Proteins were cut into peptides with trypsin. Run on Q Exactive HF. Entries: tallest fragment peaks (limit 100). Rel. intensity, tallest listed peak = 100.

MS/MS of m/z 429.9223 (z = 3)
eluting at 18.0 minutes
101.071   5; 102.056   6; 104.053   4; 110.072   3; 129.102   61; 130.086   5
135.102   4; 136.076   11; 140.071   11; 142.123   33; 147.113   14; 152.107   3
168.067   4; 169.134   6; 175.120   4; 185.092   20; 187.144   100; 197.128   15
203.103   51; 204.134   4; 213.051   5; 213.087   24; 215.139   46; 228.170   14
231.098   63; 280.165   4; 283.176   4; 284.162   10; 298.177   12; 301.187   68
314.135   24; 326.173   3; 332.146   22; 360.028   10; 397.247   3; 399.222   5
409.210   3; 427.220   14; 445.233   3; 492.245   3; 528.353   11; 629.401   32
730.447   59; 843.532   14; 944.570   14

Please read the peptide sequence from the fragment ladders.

For precursor m/z 429.9223 and charge 3+: neutral mass 1286.745 Da.

With water plus a proton (19.018) as the starting point, the y ladder from the C-terminus reads:
y1 147.113: +128.095 = K
y2 204.134: +57.021 = G
y3 301.187: +97.053 = P
y5 528.353: +227.166 = a gap (could be K + V, in either order)
y6 629.401: +101.048 = T
y7 730.447: +101.046 = T
y8 843.532: +113.085 = L/I
y9 944.570: +101.038 = T
The last y ion falls 343.18 short of MH+, which corresponds to a gap, left open

b fragments, read from the N-terminus, starting with one proton (1.007):
b2 215.139: +214.132 = a gap (could be L/I + T, in either order)
b4 445.233: +230.094 = a gap (could be E + T, or M + V, in either order)

Between the cleavages of b 215.139 and y 944.570, by the precursor mass: 129.05 = E

From these steps alone: <gap 214.132>ETLTT<gap 227.166>PGK. Leu and Ile weigh the same, so both are written L.

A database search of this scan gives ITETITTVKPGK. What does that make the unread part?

214.132: IT, 214.132 by calculation
227.166: VK, 227.163 by calculation
The peptide's calculated mass is 1286.745 Da.

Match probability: 99%
Assignments: imm(E) at 102.056; y1-H2O at 129.102; y1-NH3 at 130.086; y1 at 147.113; int TT-H2O at 185.092; a2 at 187.144; b2-H2O at 197.128; int TT at 203.103; y2 at 204.134; int TE-H2O at 213.087; b2 at 215.139; int VK at 228.170; int TE at 231.098; y3-H2O at 283.176; y3-NH3 at 284.162; y3 at 301.187; int TET-H2O at 314.135; b3-H2O at 326.173; int TET at 332.146; b4-H2O at 427.220; b4 at 445.233; y5 at 528.353; y6 at 629.401; y7 at 730.447; y8 at 843.532; y9 at 944.570